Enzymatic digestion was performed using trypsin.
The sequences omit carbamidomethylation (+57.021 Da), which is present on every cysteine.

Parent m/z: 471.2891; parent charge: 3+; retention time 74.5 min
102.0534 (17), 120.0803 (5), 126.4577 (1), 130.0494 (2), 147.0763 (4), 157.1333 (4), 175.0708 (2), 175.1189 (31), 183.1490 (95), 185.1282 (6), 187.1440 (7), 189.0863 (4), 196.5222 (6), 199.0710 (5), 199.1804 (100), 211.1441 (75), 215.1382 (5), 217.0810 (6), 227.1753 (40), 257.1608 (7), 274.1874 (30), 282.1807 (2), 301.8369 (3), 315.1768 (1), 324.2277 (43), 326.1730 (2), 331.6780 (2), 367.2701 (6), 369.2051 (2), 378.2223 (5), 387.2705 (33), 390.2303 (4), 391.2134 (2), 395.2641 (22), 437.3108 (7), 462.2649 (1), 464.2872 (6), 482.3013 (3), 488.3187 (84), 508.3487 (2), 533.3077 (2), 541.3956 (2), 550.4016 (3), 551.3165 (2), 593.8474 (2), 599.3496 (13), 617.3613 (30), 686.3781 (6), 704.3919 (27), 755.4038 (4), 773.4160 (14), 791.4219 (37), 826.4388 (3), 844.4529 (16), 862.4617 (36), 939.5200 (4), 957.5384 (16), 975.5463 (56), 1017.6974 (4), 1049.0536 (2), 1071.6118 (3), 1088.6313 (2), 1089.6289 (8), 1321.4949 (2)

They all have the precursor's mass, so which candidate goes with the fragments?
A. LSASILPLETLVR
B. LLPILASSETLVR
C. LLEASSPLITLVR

Option B.

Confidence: almost certain
Explained peaks: y1 (175.1189), y2 (274.1874), y3 (387.2705), y4 (488.3187), y5 (617.3613), y6 (704.3919), y7 (791.4219), y8 (862.4617), y9 (975.5463), y10 (1088.6313), b2 (227.1753), b3 (324.2277), b4 (437.3108), b5 (550.4016), y2-NH3 (257.1608), y5-H2O (599.3496), y6-H2O (686.3781), y7-H2O (773.4160), y8-H2O (844.4529), y9-H2O (957.5384), y10-NH3 (1071.6118), a2 (199.1804), int SS-CO (147.0763), int LA-CO (157.1333), int SS (175.0708), int LP-CO (183.1490), int LA (185.1282), int TL-CO (187.1440), int SE-CO (189.0863), int SE-H2O (199.0710), int LP (211.1441), int TL (215.1382), int SE (217.0810), int PILA (395.2641), imm E (102.0534)